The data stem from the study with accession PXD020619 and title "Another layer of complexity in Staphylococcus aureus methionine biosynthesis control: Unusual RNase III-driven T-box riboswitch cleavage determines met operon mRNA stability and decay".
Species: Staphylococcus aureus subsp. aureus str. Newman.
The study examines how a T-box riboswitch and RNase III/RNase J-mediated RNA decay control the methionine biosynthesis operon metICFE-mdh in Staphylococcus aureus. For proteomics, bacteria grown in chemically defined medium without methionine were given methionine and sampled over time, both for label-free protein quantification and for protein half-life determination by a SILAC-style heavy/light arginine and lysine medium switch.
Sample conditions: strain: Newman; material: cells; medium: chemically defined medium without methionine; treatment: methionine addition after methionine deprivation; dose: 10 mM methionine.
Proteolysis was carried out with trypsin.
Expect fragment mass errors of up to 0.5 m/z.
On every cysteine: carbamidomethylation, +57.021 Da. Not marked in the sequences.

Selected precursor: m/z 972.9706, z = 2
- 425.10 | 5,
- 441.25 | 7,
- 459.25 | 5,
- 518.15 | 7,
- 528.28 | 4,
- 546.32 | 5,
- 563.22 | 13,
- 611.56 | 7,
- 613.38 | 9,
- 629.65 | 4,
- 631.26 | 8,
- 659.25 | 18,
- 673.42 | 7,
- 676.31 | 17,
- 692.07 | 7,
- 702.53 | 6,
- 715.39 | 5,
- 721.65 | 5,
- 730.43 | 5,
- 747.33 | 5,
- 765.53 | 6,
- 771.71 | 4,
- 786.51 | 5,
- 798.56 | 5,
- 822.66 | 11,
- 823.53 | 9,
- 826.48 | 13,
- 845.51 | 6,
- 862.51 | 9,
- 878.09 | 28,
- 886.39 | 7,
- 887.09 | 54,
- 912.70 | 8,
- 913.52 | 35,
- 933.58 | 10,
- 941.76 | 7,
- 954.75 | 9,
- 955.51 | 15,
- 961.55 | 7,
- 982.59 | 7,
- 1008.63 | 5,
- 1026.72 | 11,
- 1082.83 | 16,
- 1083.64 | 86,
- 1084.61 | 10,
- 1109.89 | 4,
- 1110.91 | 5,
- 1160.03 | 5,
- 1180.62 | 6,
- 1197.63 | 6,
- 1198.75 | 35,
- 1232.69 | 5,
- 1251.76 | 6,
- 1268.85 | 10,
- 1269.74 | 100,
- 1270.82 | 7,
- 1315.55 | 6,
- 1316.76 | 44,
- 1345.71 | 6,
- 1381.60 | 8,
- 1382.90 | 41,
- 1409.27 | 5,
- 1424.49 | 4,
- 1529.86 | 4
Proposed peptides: {"GDENFIADGLSFEQMK(+8.01)K(+8.01)": "secure"}
PTMs: a heavy SILAC label on K16 and a heavy SILAC label on K17
Elemental formula: C72[13C]12H129N17[15N]4O29S
Calculated mass: 1943.9270 Da
Precursor error: -0.2 ppm
Intensity explained: 65%
From protein: Glycine--tRNA ligase (glyQS, A6QHA8)
Residues: 112-128
Species: Staphylococcus aureus
Precursor neutral mass: 1943.927 Da
Residues whose order the peaks leave open: G1-D2, F12-K17
Identified fragments:
- 425.10 | 5 unassigned,
- 441.25 | 7 unassigned,
- 459.25 | 5 unassigned,
- 518.15 | 7 unassigned,
- 528.28 | 4 unassigned,
- 546.32 | 5 b5-NH3,
- 563.22 | 13 b5,
- 611.56 | 7 unassigned,
- 613.38 | 9 unassigned,
- 629.65 | 4 unassigned,
- 631.26 | 8 unassigned,
- 659.25 | 18 b6-NH3,
- 673.42 | 7 unassigned,
- 676.31 | 17 b6,
- 692.07 | 7 y12^2+,
- 702.53 | 6 unassigned,
- 715.39 | 5 unassigned,
- 721.65 | 5 unassigned,
- 730.43 | 5 b7-NH3,
- 747.33 | 5 b7,
- 765.53 | 6 y13^2+,
- 771.71 | 4 unassigned,
- 786.51 | 5 unassigned,
- 798.56 | 5 unassigned,
- 822.66 | 11 y14^2+,
- 823.53 | 9 unassigned,
- 826.48 | 13 y6,
- 845.51 | 6 b8-NH3,
- 862.51 | 9 b8,
- 878.09 | 28 y15-H2O^2+,
- 886.39 | 7 unassigned,
- 887.09 | 54 y15^2+,
- 912.70 | 8 unassigned,
- 913.52 | 35 y7,
- 933.58 | 10 unassigned,
- 941.76 | 7 unassigned,
- 954.75 | 9 unassigned,
- 955.51 | 15 unassigned,
- 961.55 | 7 unassigned,
- 982.59 | 7 unassigned,
- 1008.63 | 5 y8-H2O,
- 1026.72 | 11 y8,
- 1082.83 | 16 unassigned,
- 1083.64 | 86 y9,
- 1084.61 | 10 y9 isotope,
- 1109.89 | 4 unassigned,
- 1110.91 | 5 unassigned,
- 1160.03 | 5 unassigned,
- 1180.62 | 6 y10-H2O,
- 1197.63 | 6 unassigned,
- 1198.75 | 35 y10,
- 1232.69 | 5 unassigned,
- 1251.76 | 6 y11-H2O,
- 1268.85 | 10 unassigned,
- 1269.74 | 100 y11,
- 1270.82 | 7 y11 isotope,
- 1315.55 | 6 unassigned,
- 1316.76 | 44 unassigned,
- 1345.71 | 6 unassigned,
- 1381.60 | 8 unassigned,
- 1382.90 | 41 y12,
- 1409.27 | 5 unassigned,
- 1424.49 | 4 unassigned,
- 1529.86 | 4 y13